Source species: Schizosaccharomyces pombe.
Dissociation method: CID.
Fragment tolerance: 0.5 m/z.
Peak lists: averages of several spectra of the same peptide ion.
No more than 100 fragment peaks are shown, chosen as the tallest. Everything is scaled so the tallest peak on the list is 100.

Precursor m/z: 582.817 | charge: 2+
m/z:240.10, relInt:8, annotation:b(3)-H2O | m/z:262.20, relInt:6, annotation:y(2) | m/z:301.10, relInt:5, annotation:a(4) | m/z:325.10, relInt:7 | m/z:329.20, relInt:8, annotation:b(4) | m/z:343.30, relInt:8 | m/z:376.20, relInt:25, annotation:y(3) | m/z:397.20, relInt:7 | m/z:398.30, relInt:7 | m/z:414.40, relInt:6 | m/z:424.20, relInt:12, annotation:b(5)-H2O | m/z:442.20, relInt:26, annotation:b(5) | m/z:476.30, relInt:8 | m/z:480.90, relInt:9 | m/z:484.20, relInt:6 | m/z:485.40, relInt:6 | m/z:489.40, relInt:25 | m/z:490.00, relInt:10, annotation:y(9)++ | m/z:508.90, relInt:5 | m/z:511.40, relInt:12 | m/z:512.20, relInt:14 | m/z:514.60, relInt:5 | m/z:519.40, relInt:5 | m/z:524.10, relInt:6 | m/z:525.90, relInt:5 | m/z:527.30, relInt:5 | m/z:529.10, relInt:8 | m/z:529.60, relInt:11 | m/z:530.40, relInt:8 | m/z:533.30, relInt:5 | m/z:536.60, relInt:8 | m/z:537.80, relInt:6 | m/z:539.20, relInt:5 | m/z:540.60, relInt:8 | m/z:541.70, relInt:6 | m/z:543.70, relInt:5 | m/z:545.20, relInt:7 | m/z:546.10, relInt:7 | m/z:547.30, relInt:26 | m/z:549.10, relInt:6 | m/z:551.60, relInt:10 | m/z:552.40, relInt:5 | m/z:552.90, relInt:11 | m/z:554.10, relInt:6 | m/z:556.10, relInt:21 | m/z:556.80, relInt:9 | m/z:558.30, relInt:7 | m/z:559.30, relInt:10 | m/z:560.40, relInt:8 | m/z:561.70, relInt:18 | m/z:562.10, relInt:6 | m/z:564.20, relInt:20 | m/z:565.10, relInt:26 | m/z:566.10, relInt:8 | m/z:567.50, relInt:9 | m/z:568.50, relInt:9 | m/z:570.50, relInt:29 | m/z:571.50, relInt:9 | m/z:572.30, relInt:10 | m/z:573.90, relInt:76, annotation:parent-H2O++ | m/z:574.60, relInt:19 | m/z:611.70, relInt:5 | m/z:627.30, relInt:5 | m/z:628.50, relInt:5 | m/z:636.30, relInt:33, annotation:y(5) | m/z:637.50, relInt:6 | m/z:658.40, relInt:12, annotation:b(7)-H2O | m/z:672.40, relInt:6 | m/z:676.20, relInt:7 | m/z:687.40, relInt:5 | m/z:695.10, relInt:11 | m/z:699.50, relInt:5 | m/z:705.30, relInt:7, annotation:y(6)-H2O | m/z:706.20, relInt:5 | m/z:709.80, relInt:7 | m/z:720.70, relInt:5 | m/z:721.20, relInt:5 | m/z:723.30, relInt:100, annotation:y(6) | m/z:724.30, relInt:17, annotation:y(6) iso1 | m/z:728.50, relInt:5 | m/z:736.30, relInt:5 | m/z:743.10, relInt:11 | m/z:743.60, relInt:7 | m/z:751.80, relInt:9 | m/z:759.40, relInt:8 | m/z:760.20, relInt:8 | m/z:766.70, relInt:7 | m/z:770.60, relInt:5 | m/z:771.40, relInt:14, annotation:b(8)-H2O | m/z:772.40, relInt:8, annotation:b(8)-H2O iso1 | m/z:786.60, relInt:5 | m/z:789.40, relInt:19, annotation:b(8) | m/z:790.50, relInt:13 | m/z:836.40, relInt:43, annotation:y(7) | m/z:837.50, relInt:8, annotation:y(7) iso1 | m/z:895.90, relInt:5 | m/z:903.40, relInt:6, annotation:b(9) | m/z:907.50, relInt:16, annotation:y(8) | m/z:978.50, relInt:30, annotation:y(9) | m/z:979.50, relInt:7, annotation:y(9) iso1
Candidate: VSAALSFLNDK
Match probability: 99%
Formula: C52H85N13O17; Calculated mass: 1163.6186 Da; Protein: Protein kinase domain-containing protein ppk3 (ppk3, O13733); Location: 122-132; Organism: Schizosaccharomyces pombe